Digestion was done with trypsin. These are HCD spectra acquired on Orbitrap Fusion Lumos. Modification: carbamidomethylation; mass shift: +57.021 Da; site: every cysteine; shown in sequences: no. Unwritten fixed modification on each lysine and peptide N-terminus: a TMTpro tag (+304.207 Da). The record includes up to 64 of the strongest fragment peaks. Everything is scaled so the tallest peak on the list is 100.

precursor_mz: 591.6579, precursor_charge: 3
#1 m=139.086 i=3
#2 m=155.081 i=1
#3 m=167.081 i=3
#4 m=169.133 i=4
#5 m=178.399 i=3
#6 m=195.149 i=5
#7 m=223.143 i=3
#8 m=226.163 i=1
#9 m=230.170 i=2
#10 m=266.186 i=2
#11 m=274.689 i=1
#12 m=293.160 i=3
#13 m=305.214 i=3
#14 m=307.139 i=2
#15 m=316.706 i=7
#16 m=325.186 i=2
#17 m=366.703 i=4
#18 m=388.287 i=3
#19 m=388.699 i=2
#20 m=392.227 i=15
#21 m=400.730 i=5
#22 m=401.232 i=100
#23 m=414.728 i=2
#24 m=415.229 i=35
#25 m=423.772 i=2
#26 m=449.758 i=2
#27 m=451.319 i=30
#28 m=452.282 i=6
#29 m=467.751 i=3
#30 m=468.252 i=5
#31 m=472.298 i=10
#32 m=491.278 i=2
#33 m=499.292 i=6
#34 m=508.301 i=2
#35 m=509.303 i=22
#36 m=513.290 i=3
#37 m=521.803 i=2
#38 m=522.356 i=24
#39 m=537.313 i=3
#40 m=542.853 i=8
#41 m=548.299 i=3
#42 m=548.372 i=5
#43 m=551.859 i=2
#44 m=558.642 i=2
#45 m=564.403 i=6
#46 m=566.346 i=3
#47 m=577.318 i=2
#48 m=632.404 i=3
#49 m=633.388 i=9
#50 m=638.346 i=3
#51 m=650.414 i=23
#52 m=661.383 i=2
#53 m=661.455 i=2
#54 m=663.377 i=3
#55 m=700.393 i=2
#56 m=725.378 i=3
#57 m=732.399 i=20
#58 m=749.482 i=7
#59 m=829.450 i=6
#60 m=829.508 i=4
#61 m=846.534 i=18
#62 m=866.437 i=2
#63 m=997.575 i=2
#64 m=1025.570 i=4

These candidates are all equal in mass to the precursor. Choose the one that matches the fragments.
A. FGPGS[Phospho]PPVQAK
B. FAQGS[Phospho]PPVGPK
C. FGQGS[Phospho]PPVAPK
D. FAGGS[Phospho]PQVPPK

Option A: FGPGS[Phospho]PPVQAK. Matches among the b and y ions: 11 for A, 5 for B, 6 for C and 5 for D.

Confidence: high
What each peak is: 451.319 = y1, 522.356 = y2, 650.414 = y3, 509.303 = b2, 732.399 = b5-H3PO4, 846.534 = y5, 472.298 = y6^2, 633.388 = y3-NH3, 749.482 = y4, 829.450 = b6-H3PO4, 452.282 = b1, 1025.570 = b8-H3PO4, 829.508 = y5-NH3, 305.214 = tag ion, 632.404 = y3-H2O, 663.377 = b4, 423.772 = y5^2, 325.186 = internal-PVQ, 155.081 = internal-GP, 226.163 = y1^2